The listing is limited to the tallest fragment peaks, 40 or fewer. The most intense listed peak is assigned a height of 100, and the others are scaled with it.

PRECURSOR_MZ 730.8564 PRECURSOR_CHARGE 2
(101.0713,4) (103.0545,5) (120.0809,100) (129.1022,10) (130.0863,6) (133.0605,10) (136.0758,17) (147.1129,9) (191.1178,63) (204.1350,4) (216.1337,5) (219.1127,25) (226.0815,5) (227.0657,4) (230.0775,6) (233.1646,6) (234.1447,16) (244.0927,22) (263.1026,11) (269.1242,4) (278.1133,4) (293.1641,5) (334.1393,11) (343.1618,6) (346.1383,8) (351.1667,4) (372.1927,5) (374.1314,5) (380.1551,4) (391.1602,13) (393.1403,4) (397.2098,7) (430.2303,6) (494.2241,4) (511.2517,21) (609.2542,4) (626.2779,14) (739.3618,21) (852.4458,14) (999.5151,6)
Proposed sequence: AFDQFILDNYSK (0.99)
Chemical formula: C68H97N15O21
Monoisotopic mass: 1459.6983 Da
Precursor mass error: -0.1 ppm
Matched intensity: 85%
Bonds covered: 10 of 11
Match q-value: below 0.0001
From protein: Putative alp7A (BG04_5864, A0A0B6AWW0)
Measured neutral mass: 1459.698 Da
Order taken from the database: A1-F2
Marked peaks: imm(Q) 101.0713 | imm(F) 120.0809 | y1-H2O+ 129.1022 | y1-NH3+ 130.0863 | imm(Y) 136.0758 | y1+ 147.1129 | a2+ 191.1178 | y2-H2O+ 216.1337 | b2+ 219.1127 | DN internal 230.0775 | y2+ 234.1447 | DQ internal 244.0927 | FD internal 263.1026 | NY internal 278.1133 | b3+ 334.1393 | LDN internal 343.1618 | FDQ internal 391.1602 | DNY internal 393.1403 | y3+ 397.2098 | y4-NH3+ 494.2241 | y4+ 511.2517 | y5-NH3+ 609.2542 | y5+ 626.2779 | y6+ 739.3618 | y7+ 852.4458 | y8+ 999.5151

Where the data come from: Species sampled: Priestia megaterium NBRC 15308 = ATCC 14581. Experimental condition: strain: NBRC 15308 (ATCC 14581). Protease for the digest: trypsin. Measured on Q Exactive.